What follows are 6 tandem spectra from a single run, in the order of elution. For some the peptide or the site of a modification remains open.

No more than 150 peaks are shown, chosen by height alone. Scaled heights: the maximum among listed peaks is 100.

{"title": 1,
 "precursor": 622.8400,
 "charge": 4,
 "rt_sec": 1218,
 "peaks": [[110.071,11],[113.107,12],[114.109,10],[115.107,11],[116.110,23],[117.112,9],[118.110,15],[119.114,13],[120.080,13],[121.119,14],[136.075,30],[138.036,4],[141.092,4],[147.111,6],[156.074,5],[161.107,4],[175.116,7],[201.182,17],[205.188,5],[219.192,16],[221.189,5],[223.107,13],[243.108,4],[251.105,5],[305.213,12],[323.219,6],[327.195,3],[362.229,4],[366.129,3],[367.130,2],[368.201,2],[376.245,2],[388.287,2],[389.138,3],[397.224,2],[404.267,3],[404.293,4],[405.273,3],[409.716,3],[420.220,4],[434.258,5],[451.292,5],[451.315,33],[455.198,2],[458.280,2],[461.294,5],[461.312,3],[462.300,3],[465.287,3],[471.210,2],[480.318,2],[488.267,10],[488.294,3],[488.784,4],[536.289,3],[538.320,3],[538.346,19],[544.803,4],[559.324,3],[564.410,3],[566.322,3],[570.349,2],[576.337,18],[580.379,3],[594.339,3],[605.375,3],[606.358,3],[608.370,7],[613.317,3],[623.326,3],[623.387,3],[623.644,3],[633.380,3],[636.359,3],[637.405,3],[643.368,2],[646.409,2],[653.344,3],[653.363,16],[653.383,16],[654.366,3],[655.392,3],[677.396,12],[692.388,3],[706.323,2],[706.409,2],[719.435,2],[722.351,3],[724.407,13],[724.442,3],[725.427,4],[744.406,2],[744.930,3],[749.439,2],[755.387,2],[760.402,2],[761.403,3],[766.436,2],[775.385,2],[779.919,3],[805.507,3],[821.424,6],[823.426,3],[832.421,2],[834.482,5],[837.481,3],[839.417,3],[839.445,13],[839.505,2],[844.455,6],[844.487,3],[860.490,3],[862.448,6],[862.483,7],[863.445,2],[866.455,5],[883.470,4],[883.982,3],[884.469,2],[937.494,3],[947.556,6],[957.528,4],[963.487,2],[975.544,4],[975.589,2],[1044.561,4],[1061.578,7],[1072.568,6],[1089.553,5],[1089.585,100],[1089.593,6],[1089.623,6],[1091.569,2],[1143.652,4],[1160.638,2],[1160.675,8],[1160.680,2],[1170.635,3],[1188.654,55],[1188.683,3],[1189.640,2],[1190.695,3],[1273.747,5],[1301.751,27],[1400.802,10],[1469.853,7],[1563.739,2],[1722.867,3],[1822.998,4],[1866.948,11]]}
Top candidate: [iTRAQ8plex]-RN[Deamidated]GQTLNVLVSYDANSK[iTRAQ8plex] (prob. 0.98)
Calculated monoisotopic mass: 2487.3543 Da | Error: -9.4 ppm | Cleavages seen: 12 of 16 | Observed mass: 2487.331 Da | Order not fixed by the main ion series: G3-Q4, S11-D13, A14-N15
Ion assignments: [(113.107, "reporter ion"), (114.109, "reporter ion"), (115.107, "reporter ion"), (116.110, "reporter ion"), (117.112, "reporter ion"), (118.110, "reporter ion"), (119.114, "reporter ion"), (121.119, "reporter ion"), (136.075, "imm(Y)"), (305.213, "tag ion"), (366.129, "SYD internal"), (451.315, "y1"), (461.312, "b1"), (536.289, "b7-18^2"), (538.346, "y2"), (576.337, "b2"), (605.375, "a3"), (692.388, "b10-17^2"), (706.409, "y4-17"), (761.403, "b4"), (821.424, "y5-17"), (844.455, "b5-18"), (862.448, "b5"), (863.445, "b5 M+1"), (883.470, "b13^2"), (947.556, "a6"), (957.528, "b6-18"), (975.544, "b6"), (1072.568, "b7-17"), (1089.593, "b7"), (1170.635, "b8-18"), (1188.654, "b8"), (1273.747, "a9"), (1301.751, "b9"), (1400.802, "b10"), (1469.853, "b11-18")]

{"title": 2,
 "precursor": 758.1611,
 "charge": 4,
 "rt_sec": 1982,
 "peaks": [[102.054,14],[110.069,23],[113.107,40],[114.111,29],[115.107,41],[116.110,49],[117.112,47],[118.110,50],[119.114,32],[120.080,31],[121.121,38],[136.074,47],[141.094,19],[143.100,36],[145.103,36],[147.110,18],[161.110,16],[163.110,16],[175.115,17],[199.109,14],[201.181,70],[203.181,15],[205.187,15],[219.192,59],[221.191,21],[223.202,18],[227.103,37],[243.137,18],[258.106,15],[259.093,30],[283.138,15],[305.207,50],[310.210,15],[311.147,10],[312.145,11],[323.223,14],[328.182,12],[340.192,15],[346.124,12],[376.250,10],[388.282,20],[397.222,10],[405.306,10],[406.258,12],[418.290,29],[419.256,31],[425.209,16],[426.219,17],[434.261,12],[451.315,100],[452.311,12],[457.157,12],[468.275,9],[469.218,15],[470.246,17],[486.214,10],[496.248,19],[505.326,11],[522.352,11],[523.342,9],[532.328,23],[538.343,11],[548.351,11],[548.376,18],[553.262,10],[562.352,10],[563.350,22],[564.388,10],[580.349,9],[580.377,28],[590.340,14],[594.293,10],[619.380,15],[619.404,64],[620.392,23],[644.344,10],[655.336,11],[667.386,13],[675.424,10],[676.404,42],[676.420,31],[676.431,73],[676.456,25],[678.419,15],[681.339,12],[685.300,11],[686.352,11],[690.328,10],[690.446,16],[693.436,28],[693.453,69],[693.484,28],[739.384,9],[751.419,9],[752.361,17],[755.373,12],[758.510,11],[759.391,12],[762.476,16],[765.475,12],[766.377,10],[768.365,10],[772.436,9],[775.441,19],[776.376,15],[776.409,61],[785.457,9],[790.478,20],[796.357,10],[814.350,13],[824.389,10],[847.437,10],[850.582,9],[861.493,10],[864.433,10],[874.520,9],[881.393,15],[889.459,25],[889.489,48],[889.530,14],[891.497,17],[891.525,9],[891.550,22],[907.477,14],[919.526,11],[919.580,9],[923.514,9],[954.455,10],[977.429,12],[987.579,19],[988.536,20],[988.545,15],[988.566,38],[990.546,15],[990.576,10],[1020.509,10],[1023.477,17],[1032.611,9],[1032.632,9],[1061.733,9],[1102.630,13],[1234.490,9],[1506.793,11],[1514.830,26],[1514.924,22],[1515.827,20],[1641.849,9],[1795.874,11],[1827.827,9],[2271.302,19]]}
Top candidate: K[iTRAQ8plex]FLPELESEEYQELVTNPQK[iTRAQ8plex] (prob. 0.85)
Calculated monoisotopic mass: 3028.6218 Da | Error: -2.2 ppm | Cleavages seen: 9 of 19 | Observed mass: 3028.615 Da | Order not fixed by the main ion series: K1-F2, P4-L6, E7-E10, Y11-L14, P18-Q19
Ion assignments: [(102.054, "imm(E)"), (113.107, "reporter ion"), (114.111, "reporter ion"), (115.107, "reporter ion"), (116.110, "reporter ion"), (117.112, "reporter ion"), (118.110, "reporter ion"), (119.114, "reporter ion"), (121.121, "reporter ion"), (136.074, "imm(Y)"), (405.306, "a1"), (451.315, "y1"), (562.352, "b2-18"), (563.350, "b2-17"), (580.377, "b2"), (676.431, "y3"), (693.453, "b3"), (790.478, "y4"), (891.525, "y5"), (990.576, "y6"), (1020.509, "b14^2"), (1032.632, "b6"), (1506.793, "b10")]

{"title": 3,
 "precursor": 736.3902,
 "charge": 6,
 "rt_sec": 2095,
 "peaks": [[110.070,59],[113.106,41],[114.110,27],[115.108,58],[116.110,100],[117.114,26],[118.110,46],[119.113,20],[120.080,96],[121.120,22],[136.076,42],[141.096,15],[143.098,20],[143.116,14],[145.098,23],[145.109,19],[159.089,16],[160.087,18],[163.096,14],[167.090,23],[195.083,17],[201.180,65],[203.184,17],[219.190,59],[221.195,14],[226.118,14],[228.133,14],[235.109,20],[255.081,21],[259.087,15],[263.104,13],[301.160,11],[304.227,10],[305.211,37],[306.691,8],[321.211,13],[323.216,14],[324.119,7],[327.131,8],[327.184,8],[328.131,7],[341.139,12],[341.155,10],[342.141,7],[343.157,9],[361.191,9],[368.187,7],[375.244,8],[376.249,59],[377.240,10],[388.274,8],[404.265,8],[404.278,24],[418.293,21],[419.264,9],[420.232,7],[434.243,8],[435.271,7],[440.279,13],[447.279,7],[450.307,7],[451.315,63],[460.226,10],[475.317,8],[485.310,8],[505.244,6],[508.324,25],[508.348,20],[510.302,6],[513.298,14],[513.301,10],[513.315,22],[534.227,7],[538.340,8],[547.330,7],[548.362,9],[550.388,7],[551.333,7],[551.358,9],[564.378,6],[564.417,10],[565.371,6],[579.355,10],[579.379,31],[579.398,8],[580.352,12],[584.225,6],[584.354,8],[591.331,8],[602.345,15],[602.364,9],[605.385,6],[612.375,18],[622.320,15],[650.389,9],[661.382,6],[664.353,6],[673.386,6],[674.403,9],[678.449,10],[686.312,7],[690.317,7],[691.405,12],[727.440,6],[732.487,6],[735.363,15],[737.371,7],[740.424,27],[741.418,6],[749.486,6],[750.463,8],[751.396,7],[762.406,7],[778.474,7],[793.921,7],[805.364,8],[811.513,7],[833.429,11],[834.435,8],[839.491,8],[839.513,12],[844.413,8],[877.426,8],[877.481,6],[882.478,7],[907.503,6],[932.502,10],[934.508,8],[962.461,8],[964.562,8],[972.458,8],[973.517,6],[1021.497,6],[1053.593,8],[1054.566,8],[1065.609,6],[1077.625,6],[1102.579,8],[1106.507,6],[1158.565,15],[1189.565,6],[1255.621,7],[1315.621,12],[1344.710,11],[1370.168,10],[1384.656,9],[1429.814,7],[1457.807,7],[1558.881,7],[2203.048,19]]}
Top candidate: [iTRAQ8plex]-AHVQVVDSN[Deamidated]GDRVFDEELQEGHVLVVPQNFAVAGK[iTRAQ8plex] picked at isotope +1 (prob. 0.75); alternatively [iTRAQ8plex]-AHVQVVDSN[Deamidated]GDRVFDEELQEGHVLVVPQN[Deamidated]FAVAGK[iTRAQ8plex] (prob. 0.05); alternatively [iTRAQ8plex]-AHVQVVDSN[Deamidated]GDRVFDEELQ[Deamidated]EGHVLVVPQNFAVAGK[iTRAQ8plex] (prob. 0.05)
Observed mass: 4412.298 Da (M+1 peak)
Ion assignments, taking the likeliest candidate: [(110.070, "imm(H)"), (113.106, "reporter ion"), (114.110, "reporter ion"), (115.108, "reporter ion"), (116.110, "reporter ion"), (117.114, "reporter ion"), (118.110, "reporter ion"), (119.113, "reporter ion"), (121.120, "reporter ion"), (228.133, "VAG internal"), (305.211, "tag ion"), (306.691, "b3^2"), (375.244, "y5^2"), (376.249, "b1"), (451.315, "y1"), (485.310, "a2"), (508.348, "y2"), (513.315, "b2"), (579.379, "y3"), (612.375, "b3"), (678.449, "y4"), (740.424, "b4"), (749.486, "y5"), (833.429, "b13-17^2"), (839.513, "b5"), (877.426, "b21^3"), (1053.593, "b7"), (1158.565, "b18^2"), (1315.621, "b21^2"), (2203.048, "b17")]

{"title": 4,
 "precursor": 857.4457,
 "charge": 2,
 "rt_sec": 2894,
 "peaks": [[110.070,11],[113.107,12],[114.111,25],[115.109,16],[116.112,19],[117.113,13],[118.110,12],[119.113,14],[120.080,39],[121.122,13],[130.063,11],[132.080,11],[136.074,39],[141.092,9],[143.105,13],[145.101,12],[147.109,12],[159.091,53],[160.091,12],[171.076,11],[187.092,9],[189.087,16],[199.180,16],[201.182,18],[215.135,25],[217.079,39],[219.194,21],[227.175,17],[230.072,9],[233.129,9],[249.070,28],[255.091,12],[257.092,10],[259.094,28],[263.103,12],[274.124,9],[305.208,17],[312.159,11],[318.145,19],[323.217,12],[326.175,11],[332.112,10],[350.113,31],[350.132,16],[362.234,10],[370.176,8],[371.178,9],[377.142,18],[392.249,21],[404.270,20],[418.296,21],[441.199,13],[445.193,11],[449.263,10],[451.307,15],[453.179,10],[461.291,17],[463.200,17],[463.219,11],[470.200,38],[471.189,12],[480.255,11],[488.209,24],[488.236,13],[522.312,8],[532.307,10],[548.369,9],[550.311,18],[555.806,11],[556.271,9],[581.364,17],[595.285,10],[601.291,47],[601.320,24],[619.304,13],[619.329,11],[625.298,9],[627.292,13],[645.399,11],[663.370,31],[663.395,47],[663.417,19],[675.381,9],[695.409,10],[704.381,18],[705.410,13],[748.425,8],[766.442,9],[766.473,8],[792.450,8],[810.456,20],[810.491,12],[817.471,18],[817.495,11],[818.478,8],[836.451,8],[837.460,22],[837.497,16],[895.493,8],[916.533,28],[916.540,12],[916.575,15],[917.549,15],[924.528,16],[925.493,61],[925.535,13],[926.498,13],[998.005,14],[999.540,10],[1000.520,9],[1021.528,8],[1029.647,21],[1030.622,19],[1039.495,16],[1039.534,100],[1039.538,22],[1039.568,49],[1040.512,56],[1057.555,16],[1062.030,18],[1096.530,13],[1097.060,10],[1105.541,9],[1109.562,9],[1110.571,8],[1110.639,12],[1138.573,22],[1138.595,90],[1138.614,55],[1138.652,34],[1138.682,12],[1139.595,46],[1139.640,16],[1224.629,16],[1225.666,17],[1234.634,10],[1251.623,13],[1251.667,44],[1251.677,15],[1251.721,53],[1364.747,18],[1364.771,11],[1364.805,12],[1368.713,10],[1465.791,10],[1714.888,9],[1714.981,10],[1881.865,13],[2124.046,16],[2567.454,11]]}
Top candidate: [iTRAQ8plex]-SGTLFDNVLLTDD (prob. 0.99)
Calculated monoisotopic mass: 1712.8776 Da | Error: -0.4 ppm | Cleavages seen: 11 of 12 | Observed mass: 1712.877 Da | Cleavage: one end was not made by the enzyme | Order not fixed by the main ion series: none
Ion assignments: [(113.107, "reporter ion"), (114.111, "reporter ion"), (115.109, "reporter ion"), (116.112, "reporter ion"), (117.113, "reporter ion"), (118.110, "reporter ion"), (119.113, "reporter ion"), (121.122, "reporter ion"), (249.070, "y2"), (305.208, "tag ion"), (332.112, "y3-18"), (350.113, "y3"), (392.249, "b1"), (445.193, "y4-18"), (449.263, "b2"), (463.200, "y4"), (522.312, "a3"), (532.307, "b3-18"), (550.311, "b3"), (645.399, "b4-18"), (663.395, "b4"), (792.450, "b5-18"), (810.456, "b5"), (925.493, "b6"), (926.498, "b6 M+1"), (1021.528, "b7-18"), (1039.538, "b7"), (1138.614, "b8"), (1234.634, "b9-17"), (1251.677, "b9"), (1364.771, "b10"), (1465.791, "b11")]

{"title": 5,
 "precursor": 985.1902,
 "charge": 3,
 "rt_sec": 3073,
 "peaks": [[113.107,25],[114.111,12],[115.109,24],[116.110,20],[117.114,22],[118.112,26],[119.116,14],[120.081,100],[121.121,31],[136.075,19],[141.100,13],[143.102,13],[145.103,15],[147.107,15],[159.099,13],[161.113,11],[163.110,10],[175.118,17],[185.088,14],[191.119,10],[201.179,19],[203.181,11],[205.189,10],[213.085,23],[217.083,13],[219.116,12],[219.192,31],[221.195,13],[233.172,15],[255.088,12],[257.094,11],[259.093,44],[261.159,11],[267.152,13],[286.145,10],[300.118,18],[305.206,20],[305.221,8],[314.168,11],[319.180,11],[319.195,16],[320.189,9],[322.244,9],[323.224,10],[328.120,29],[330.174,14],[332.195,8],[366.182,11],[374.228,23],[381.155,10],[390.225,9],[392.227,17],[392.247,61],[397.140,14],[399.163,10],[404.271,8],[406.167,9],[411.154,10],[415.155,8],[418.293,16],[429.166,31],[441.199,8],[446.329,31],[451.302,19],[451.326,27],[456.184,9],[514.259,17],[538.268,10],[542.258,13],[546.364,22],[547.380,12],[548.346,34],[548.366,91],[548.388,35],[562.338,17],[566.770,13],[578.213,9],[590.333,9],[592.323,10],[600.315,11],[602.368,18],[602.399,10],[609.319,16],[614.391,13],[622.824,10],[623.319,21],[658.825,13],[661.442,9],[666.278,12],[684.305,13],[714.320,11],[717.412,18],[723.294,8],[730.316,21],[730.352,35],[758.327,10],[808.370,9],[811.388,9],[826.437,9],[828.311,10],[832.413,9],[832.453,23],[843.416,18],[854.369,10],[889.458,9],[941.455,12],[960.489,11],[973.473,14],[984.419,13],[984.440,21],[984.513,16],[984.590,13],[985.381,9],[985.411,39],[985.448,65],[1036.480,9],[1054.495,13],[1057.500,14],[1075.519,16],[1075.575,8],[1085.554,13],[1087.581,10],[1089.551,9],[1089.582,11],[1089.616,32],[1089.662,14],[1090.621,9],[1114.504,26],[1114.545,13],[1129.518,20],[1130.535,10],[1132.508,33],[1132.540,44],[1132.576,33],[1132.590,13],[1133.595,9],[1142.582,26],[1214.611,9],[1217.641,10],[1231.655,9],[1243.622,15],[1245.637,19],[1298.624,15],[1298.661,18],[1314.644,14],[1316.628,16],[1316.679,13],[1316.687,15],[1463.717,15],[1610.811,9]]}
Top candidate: [iTRAQ8plex]-SPN[Deamidated]DIGADGIAFFIAAPDSQIPK[iTRAQ8plex] (prob. 0.70)
Observed mass: 2952.549 Da
Ion assignments: [(113.107, "reporter ion"), (114.111, "reporter ion"), (115.109, "reporter ion"), (116.110, "reporter ion"), (117.114, "reporter ion"), (118.112, "reporter ion"), (119.116, "reporter ion"), (121.121, "reporter ion"), (392.247, "b1"), (451.326, "y1"), (548.366, "y2"), (661.442, "y3"), (889.458, "b6"), (960.489, "b7"), (1057.500, "b8-18"), (1075.519, "b8"), (1114.545, "b9-18"), (1132.540, "b9"), (1245.637, "b10"), (1298.661, "b11-18"), (1316.679, "b11"), (1463.717, "b12"), (1610.811, "b13")]

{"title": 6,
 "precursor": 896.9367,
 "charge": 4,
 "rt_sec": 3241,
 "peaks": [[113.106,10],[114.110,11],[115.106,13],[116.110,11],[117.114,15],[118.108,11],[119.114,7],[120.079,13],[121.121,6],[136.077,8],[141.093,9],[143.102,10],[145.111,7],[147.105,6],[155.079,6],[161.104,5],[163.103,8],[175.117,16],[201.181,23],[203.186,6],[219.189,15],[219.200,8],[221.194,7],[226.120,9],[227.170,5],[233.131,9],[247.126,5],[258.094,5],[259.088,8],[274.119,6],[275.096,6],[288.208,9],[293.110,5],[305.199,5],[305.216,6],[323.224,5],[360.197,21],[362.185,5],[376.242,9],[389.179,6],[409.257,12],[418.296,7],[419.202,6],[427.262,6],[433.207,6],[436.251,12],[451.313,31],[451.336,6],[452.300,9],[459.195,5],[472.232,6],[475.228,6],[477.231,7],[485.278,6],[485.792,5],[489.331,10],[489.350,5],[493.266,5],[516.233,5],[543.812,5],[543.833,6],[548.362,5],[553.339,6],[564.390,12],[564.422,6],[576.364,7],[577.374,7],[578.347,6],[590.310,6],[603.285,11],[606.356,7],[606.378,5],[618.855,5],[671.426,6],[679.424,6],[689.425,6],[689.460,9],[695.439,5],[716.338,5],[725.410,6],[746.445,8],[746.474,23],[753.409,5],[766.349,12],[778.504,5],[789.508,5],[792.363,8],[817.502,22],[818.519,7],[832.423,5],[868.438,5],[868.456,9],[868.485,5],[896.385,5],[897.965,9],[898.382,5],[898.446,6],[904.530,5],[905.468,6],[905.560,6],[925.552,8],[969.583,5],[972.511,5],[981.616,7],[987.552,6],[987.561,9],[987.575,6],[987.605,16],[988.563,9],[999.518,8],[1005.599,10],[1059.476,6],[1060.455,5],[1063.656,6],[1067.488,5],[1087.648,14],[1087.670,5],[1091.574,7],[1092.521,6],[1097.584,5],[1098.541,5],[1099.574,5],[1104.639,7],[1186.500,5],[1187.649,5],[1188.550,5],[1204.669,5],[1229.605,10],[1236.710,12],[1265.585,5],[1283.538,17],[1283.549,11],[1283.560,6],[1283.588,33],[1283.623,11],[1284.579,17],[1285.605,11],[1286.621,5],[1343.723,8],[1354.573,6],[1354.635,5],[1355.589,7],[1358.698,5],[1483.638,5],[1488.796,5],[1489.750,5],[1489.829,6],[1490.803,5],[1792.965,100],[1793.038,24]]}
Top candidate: [iTRAQ8plex]-ALSLGASTVMMGSFLAGSNEAPGAYEYQN[Deamidated]GQR picked at isotope +2 (prob. 0.90)
Calculated monoisotopic mass: 3581.7073 Da | Cleavages seen: 18 of 31 | Observed mass: 3583.718 Da (M+2 peak) | Order not fixed by the main ion series: M10-N19, G23-E26, G30-Q31
Ion assignments: [(113.106, "reporter ion"), (114.110, "reporter ion"), (115.106, "reporter ion"), (116.110, "reporter ion"), (117.114, "reporter ion"), (118.108, "reporter ion"), (119.114, "reporter ion"), (121.121, "reporter ion"), (136.077, "imm(Y)"), (175.117, "y1"), (360.197, "y3"), (376.242, "b1"), (475.228, "y4"), (489.331, "b2"), (548.362, "a3"), (576.364, "b3"), (603.285, "y5"), (671.426, "b4-18"), (689.460, "b4"), (746.474, "b5"), (766.349, "y6"), (789.508, "a6"), (817.502, "b6"), (904.530, "b7"), (987.575, "b8-18"), (1005.599, "b8"), (1104.639, "b9"), (1186.500, "y10"), (1283.560, "y11"), (1354.573, "y12"), (1483.638, "y13")]

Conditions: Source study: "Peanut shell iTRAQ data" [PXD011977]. Sample source (organism): Arachis hypogaea. Recorded for this sample: run type: fraction series; material: shell; extract: high-pH reversed-phase peptide fraction; itraq channels: mixed treatment conditions. The protease here was trypsin. Analysis was carried out on TripleTOF 5600.